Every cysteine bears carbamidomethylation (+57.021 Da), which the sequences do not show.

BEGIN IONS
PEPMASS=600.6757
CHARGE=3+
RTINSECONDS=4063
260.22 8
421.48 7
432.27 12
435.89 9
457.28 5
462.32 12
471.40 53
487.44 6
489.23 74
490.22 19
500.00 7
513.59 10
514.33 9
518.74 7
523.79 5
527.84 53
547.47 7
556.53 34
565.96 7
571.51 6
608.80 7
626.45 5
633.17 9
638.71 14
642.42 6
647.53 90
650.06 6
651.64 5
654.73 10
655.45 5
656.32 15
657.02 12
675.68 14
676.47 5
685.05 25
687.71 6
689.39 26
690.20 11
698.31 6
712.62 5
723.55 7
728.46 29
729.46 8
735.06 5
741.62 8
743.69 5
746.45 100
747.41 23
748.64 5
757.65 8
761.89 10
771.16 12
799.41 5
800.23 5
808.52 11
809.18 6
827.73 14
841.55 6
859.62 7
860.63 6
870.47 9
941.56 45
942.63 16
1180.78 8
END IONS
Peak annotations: y2 = 260.22, y4 = 432.27, y5 = 489.23, y7 = 689.39, y8 = 746.45, y9 = 859.62, y16++ = 808.52, b6 = 642.42, b7 = 741.62, b8 = 870.47, b8++ = 435.89, b9 = 941.56, b9++ = 471.40, b10++ = 527.84, b11++ = 556.53, b13++ = 656.32, b14++ = 685.05, b16++ = 771.16, b17++ = 827.73, y8-H2O = 728.46, y9-H2O = 841.55, y15-H2O++ = 735.06, b7-H2O = 723.55, b9-H2O++ = 462.32, b11-H2O++ = 547.47, b13-H2O++ = 647.53, b16-H2O++ = 761.89, y5 iso1 = 490.22, y7 iso1 = 690.20, y8-H2O iso1 = 729.46, y8 iso1 = 747.41, b9 iso1 = 942.63
Best match: AIEKLSVEALGSLGGDLK
Reliability: high
Modifications: none; Formula: C79H138N20O27; Monoisotopic mass: 1799.0040 Da; Organism: Gallus gallus; Residues the ladder does not order: A1-I2, E3-S6, S12-L13, G15-D16

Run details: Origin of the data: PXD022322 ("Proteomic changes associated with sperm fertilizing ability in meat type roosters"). Sample from Gallus gallus. The digestion used trypsin. The mass spectrometer was LTQ Orbitrap Velos. Low-resolution MS/MS; allow 0.5 m/z on fragment masses.